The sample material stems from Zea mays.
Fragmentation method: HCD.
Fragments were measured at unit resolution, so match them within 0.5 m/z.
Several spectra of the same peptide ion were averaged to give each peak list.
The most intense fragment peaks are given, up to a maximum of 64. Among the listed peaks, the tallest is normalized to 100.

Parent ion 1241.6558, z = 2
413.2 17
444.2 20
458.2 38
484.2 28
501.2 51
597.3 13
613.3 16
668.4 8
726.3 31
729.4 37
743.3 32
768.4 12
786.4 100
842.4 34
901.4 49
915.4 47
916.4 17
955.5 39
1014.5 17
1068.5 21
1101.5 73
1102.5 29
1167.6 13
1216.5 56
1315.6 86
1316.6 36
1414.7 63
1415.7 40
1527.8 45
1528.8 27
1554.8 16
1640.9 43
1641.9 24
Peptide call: VLNMVEGVLLVVDSVEGPMPQTR
Confidence: 99%
Not ruled out: -
Modified residues: none | Calculated mass: 2481.2971 Da | Matched intensity: 89% | Bond coverage: 13 of 22
What each peak is:
y4: 501.2
y6: 729.4
y7: 786.4
y8: 915.4
y9: 1014.5
y10: 1101.5
y11: 1216.5
y12: 1315.6
y13: 1414.7
y14: 1527.8
y15: 1640.9
b4: 458.2
b7: 743.3
b8: 842.4
b9: 955.5
b10: 1068.5
b11: 1167.6
y4-NH3: 484.2
y7-H2O: 768.4
b6-H2O: 668.4
b7-NH3: 726.3
y8 isotope: 916.4
y10 isotope: 1102.5
y12 isotope: 1316.6
y13 isotope: 1415.7
y14 isotope: 1528.8
y15 isotope: 1641.9